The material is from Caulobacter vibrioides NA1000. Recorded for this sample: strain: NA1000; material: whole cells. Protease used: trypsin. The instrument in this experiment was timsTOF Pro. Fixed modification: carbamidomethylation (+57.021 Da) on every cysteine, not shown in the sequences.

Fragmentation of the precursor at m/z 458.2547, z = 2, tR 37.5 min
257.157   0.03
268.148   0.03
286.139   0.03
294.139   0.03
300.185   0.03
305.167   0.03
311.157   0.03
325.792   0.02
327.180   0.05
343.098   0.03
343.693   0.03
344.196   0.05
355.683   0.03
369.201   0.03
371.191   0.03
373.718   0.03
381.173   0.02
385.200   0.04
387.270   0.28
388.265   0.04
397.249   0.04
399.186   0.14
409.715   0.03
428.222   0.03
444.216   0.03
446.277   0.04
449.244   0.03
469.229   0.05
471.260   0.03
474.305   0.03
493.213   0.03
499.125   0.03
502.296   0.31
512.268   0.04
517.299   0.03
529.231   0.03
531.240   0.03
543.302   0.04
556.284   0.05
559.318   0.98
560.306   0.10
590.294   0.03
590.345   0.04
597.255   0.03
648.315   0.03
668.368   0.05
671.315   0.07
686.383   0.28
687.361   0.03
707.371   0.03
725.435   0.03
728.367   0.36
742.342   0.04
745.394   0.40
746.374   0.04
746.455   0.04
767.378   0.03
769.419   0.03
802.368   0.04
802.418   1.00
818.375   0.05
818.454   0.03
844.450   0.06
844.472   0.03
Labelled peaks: 387.270 y3, 502.296 y4, 559.318 y5, 745.394 y6, 802.418 y7, 257.157 y2-NH3, 728.367 y6-NH3, 286.139 int(GDI)
What it could be:
1. LGWGDIVR: 99%
Modifications: none | Chemical formula: C42H66N12O11 | Calculated mass: 914.4974 Da | Cleavages seen: 5 of 7 | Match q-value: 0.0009 | From protein: Alpha2 macroglobulin domain-containing extracellular protein (CCNA_03686, A0A0H3CDR9) | Protein's organism: Caulobacter vibrioides | Neutral mass: 914.495 Da